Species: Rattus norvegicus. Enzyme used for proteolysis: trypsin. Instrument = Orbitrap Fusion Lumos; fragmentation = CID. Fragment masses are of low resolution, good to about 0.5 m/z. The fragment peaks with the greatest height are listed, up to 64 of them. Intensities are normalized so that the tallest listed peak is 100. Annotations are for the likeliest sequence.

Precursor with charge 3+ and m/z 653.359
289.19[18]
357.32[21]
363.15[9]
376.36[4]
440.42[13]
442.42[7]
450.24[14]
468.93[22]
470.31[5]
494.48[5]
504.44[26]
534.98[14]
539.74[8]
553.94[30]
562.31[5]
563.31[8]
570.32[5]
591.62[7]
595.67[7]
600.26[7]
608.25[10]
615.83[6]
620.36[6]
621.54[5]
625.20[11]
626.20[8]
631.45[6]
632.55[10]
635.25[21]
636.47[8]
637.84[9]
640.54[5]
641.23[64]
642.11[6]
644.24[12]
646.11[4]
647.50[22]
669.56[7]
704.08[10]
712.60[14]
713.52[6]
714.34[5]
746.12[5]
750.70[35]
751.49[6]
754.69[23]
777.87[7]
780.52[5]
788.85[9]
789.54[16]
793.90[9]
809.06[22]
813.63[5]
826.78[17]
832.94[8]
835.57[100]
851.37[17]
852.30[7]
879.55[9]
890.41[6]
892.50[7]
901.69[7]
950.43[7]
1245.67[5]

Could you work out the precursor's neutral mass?
1957.055 Da. Working: subtract the proton mass 1.00728 from the m/z, then multiply by 3.

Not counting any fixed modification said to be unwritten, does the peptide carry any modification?
Reportable modification: yes; a TMT 6/10/11-plex tag on the N-terminus.

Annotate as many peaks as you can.
289.19 -> y2 +NR; 890.41 -> y7; 1245.67 -> y10 +ILE; 357.32 -> b4 2+; 470.31 -> b6 2+ +IL; 534.98 -> b7 2+ +E; 712.60 -> b10 2+ +NQL; 777.87 -> b11 2+ +M; 835.57 -> b12 2+ +D; 892.50 -> b13 2+ +N

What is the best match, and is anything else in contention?
[+229.1629]-IRVDILENQLMDNR
P(correct): 99%

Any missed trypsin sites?
Total missed: 1 (after R2).

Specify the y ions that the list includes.
y2, y7 and y10.

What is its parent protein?
Glutathione S-transferase Mu 7 (Gstm7, P08009), residues 95 to 108 (other genes whose proteins hold it: 1).